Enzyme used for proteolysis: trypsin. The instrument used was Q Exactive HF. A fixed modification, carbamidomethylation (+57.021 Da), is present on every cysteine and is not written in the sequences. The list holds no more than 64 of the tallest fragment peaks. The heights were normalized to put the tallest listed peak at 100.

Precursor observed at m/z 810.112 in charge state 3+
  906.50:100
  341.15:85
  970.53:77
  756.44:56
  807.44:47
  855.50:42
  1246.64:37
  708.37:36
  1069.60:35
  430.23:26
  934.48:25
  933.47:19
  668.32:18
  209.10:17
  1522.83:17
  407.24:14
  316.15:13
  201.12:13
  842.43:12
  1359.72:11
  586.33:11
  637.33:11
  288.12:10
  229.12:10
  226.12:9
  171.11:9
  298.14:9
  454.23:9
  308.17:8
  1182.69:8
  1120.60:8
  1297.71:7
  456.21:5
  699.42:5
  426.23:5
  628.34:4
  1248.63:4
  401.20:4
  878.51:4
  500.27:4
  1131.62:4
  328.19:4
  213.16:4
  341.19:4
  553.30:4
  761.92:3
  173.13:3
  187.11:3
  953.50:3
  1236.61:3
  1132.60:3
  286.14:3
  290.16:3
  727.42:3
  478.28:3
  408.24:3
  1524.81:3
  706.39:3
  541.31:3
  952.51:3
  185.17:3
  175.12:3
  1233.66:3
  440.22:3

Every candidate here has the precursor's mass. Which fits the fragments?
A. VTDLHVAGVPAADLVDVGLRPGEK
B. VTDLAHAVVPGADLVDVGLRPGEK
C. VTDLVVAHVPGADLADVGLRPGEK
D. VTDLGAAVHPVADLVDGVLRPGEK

Final answer: B, VTDLAHAVVPGADLVDVGLRPGEK.

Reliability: 0.99
Explained peaks:
b9 906.50
internal PGAD 341.15
y9 970.53
y7 756.44
b8 807.44
y8 855.50
b13 1246.64
b7 708.37
y10 1069.60
y4 430.23
internal AH 209.10
y15 1522.83
internal HAVV 407.24
b3 316.15
b2 201.12
b14 1359.72
y5 586.33
b6 637.33
internal DL 229.12
internal PGA 226.12
internal AV 171.11
b3-18 298.14
internal PGADL 454.23
internal HAV 308.17
y11 1182.69
y12 1297.71
y6 699.42
a9 878.51
b5 500.27
b12 1131.62
internal DLV 328.19
internal LV 213.16
internal PGADLV 553.30
y15^2+ 761.92
a2 173.13
y9-17 953.50
b23-18^2+ 1132.60
y9-18 952.51
internal LV-28 185.17